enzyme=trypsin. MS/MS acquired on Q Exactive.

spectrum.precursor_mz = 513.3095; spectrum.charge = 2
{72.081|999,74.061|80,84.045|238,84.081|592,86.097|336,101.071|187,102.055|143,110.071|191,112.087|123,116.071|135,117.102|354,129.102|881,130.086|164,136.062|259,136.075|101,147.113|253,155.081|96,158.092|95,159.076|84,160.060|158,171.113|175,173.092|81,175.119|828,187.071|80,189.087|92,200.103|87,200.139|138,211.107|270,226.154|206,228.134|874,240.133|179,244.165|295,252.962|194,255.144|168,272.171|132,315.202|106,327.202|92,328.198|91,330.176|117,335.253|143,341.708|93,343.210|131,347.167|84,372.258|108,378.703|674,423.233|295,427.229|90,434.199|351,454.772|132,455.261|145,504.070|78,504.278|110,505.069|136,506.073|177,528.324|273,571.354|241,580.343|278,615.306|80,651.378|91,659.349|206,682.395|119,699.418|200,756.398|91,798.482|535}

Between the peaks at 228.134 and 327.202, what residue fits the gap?
The observed gap, 99.068, agrees with the residue mass of valine (V), 99.068.

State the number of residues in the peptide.
9 residues.

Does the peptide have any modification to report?
No, there is none to report.

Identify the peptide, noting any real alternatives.
VQVQAQKPK
Confidence: near certain
Next best: none close

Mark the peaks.
147.11 y1
244.17 y2
372.26 y3
571.35 y5
699.42 y6
798.48 y7
228.13 b2
327.20 b3
455.26 b4
129.10 y1-H2O
130.09 y1-NH3
226.15 y2-H2O
211.11 b2-NH3
200.14 a2
328.20 int AQK
427.23 int QVQA
72.08 V immonium
84.05 Q-NH3 immonium
84.08 K-NH3 immonium
101.07 Q immonium

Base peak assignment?
m/z 72.081 is assigned as V immonium, that is, the immonium ion of valine.

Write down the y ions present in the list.
y1, y2, y3, y5, y6 and y7.

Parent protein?
SRA stem-loop-interacting RNA-binding protein, mitochondrial (SLIRP, G7MYX2, Macaca mulatta), residues 89 to 97.